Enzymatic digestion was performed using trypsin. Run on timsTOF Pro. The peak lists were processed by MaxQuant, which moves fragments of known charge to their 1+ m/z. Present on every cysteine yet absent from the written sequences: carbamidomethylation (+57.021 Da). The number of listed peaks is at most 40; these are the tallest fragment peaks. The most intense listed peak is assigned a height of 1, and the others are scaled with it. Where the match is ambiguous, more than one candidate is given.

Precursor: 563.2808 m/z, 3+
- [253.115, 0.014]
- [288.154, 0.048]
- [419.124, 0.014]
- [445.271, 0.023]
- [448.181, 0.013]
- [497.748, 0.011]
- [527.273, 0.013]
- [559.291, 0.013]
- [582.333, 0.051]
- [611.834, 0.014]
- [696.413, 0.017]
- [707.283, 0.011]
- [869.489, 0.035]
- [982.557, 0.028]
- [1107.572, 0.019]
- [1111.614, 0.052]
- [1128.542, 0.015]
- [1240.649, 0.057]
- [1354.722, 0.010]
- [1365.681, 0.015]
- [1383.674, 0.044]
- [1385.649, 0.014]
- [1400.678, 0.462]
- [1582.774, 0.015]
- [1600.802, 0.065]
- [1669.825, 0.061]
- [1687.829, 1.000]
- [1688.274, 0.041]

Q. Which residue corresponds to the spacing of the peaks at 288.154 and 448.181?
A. The gap is 160.027, which matches cysteine (C) with carbamidomethylation, residue mass 160.031.

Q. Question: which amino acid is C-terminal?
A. K, that is, lysine.

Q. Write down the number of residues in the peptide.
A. 14 residues.

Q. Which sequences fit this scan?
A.
1. SK[Lactyl]CEELSSLHGQLK [90%]

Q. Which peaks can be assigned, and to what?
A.
288.154 b2
419.124 internal CEE
445.271 y4
448.181 b3
582.333 y5
611.834 y11-H2O²⁺
869.489 y8
982.557 y9
1111.614 y10
1240.649 y11
1383.674 y12-NH3
1400.678 y12
1582.774 y13-H2O
1600.802 y13
1687.829 p

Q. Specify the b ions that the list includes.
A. b2 and b3.

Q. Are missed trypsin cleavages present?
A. No.

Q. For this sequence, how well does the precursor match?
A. Theoretical m/z 563.2822; mass error -2.4 ppm.

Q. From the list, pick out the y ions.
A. y4, y5, y8, y9, y10, y11, y12 and y13.